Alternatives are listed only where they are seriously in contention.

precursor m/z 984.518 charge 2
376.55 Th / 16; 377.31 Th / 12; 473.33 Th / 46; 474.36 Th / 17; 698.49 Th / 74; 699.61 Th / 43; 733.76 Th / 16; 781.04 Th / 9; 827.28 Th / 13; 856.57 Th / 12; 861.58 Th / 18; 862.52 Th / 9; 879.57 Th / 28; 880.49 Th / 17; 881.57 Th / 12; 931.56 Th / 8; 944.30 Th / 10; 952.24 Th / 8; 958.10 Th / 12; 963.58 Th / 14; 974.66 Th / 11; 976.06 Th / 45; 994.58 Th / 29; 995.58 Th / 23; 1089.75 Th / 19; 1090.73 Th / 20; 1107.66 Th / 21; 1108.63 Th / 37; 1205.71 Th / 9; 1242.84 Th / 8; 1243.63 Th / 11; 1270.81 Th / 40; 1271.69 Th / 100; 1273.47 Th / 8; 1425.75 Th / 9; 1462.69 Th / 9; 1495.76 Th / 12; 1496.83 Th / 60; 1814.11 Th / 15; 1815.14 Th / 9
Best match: [TMT6plex]-FIC[Carbamidomethyl]NDDIYPGAPK[TMT6plex] (very high)
Mods: a TMT 6/10/11-plex tag on the N-terminus, carbamidomethylation on C3 and a TMT 6/10/11-plex tag on K13; Formula: C84[13C]8H140N18[15N]2O25S; Calculated monoisotopic mass: 1967.0228 Da; Intensity explained: 48%; Bonds covered: 7 of 12; Protein: Cation-independent mannose-6-phosphate receptor (Igf2r, Q07113); Location: 1033-1045; Species: Mus musculus; Precursor neutral mass: 1967.021 Da; Residues the ladder does not order: I2-D5, P9-A11
Fragment ions: 376.55 = y1 | 377.31 = b1 | 473.33 = y2 | 474.36 = y2 isotope | 698.49 = y5 | 699.61 = y5 isotope | 861.58 = y6 or b5-H2O | 879.57 = b5 | 880.49 = b5 isotope | 974.66 = y7 | 994.58 = b6 | 995.58 = b6 isotope | 1089.75 = y8 | 1107.66 = b7 | 1270.81 = b8 | 1495.76 = b11

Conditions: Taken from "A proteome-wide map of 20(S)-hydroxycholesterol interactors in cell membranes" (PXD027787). The sample analysed here came from Mus musculus. Conditions of this sample: strain: NIH3T3; material: cell lysate; extract: biotinylated 20(S)-hydroxycholesterol probe pulldown; method: TMT10plex labelling, real-time search. Digestion: trypsin. Fragmentation was done with CID. The fragment scans are low resolution (about ±0.5 m/z).